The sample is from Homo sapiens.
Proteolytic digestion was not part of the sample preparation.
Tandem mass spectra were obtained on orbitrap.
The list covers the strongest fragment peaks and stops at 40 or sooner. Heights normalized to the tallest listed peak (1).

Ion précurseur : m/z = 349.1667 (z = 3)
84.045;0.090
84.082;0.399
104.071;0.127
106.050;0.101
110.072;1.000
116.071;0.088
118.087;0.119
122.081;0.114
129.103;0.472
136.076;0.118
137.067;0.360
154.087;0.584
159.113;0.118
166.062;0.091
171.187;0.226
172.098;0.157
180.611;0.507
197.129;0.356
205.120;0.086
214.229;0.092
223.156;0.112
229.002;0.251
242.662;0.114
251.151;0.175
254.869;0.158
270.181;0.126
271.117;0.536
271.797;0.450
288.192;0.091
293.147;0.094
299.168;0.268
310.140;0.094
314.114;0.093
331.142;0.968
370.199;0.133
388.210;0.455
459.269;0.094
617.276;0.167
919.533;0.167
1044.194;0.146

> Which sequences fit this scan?
- HLHGGDSHSV	secure, 99%

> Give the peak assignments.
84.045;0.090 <?>
84.082;0.399 <?>
104.071;0.127 <?>
106.050;0.101 <?>
110.072;1.000 <imm H>
116.071;0.088 <?>
118.087;0.119 <y1>
122.081;0.114 <?>
129.103;0.472 <?>
136.076;0.118 <?>
137.067;0.360 <?>
154.087;0.584 <?>
159.113;0.118 <?>
166.062;0.091 <?>
171.187;0.226 <?>
172.098;0.157 <?>
180.611;0.507 <?>
197.129;0.356 <?>
205.120;0.086 <y2>
214.229;0.092 <?>
223.156;0.112 <a2>
229.002;0.251 <?>
242.662;0.114 <?>
251.151;0.175 <b2>
254.869;0.158 <?>
270.181;0.126 <?>
271.117;0.536 <?>
271.797;0.450 <?>
288.192;0.091 <?>
293.147;0.094 <?>
299.168;0.268 <?>
310.140;0.094 <?>
314.114;0.093 <?>
331.142;0.968 <?>
370.199;0.133 <b3-H2O>
388.210;0.455 <b3>
459.269;0.094 <?>
617.276;0.167 <b6>
919.533;0.167 <?>
1044.194;0.146 <?>

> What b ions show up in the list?
b2, b3 and b6.

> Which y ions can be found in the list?
y1 and y2.